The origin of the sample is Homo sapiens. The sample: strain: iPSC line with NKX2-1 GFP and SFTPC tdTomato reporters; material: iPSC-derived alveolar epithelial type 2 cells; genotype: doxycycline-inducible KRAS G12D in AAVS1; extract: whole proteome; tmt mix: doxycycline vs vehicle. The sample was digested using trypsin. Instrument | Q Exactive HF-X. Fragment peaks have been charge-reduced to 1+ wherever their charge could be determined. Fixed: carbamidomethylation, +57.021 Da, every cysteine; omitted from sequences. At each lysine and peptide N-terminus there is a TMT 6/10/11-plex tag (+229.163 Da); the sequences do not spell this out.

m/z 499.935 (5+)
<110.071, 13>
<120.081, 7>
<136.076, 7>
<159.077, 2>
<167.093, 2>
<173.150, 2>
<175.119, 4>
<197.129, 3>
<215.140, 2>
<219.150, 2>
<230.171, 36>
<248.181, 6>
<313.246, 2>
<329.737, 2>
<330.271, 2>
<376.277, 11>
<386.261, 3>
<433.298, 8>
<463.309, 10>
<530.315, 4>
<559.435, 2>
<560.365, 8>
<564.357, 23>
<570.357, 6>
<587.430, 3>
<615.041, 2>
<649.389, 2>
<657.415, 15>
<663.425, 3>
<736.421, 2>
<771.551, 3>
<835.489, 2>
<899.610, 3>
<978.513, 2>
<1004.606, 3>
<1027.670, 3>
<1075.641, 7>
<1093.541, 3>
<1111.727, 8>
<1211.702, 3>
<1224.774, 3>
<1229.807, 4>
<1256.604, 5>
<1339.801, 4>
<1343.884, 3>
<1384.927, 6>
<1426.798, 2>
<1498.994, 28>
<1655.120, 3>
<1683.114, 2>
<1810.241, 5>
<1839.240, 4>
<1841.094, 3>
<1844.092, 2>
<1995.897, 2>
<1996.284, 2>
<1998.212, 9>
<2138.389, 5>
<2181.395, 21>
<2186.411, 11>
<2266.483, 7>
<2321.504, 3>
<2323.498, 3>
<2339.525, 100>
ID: KALQQKPKPPSK
ID confidence: very high
Modified residues: only the fixed ones | Chemical formula: C101[13C]20H208N23[15N]5O26 | Calculated mass: 2494.6337 Da | Intensity explained: 24% | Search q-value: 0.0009 | Order taken from the database: P7-K8
Ions assigned:
<110.071, 13> <unknown>
<120.081, 7> <unknown>
<136.076, 7> <unknown>
<159.077, 2> <unknown>
<167.093, 2> <unknown>
<173.150, 2> <unknown>
<175.119, 4> <unknown>
<197.129, 3> <unknown>
<215.140, 2> <unknown>
<219.150, 2> <unknown>
<230.171, 36> <tag ion>
<248.181, 6> <unknown>
<313.246, 2> <unknown>
<329.737, 2> <b(2)^2>
<330.271, 2> <unknown>
<376.277, 11> <y(1)>
<386.261, 3> <unknown>
<433.298, 8> <unknown>
<463.309, 10> <y(2)>
<530.315, 4> <unknown>
<559.435, 2> <a(1)>
<560.365, 8> <y(3)>
<564.357, 23> <unknown>
<570.357, 6> <unknown>
<587.430, 3> <b(1)>
<615.041, 2> <unknown>
<649.389, 2> <unknown>
<657.415, 15> <y(4)>
<663.425, 3> <unknown>
<736.421, 2> <unknown>
<771.551, 3> <b(3)>
<835.489, 2> <unknown>
<899.610, 3> <b(4)>
<978.513, 2> <unknown>
<1004.606, 3> <unknown>
<1027.670, 3> <b(5)>
<1075.641, 7> <unknown>
<1093.541, 3> <unknown>
<1111.727, 8> <y(6)>
<1211.702, 3> <unknown>
<1224.774, 3> <unknown>
<1229.807, 4> <unknown>
<1256.604, 5> <unknown>
<1339.801, 4> <unknown>
<1343.884, 3> <unknown>
<1384.927, 6> <b(6)>
<1426.798, 2> <unknown>
<1498.994, 28> <unknown>
<1655.120, 3> <unknown>
<1683.114, 2> <unknown>
<1810.241, 5> <unknown>
<1839.240, 4> <b(8)>
<1841.094, 3> <unknown>
<1844.092, 2> <unknown>
<1995.897, 2> <unknown>
<1996.284, 2> <unknown>
<1998.212, 9> <unknown>
<2138.389, 5> <unknown>
<2181.395, 21> <unknown>
<2186.411, 11> <unknown>
<2266.483, 7> <unknown>
<2321.504, 3> <unknown>
<2323.498, 3> <unknown>
<2339.525, 100> <unknown>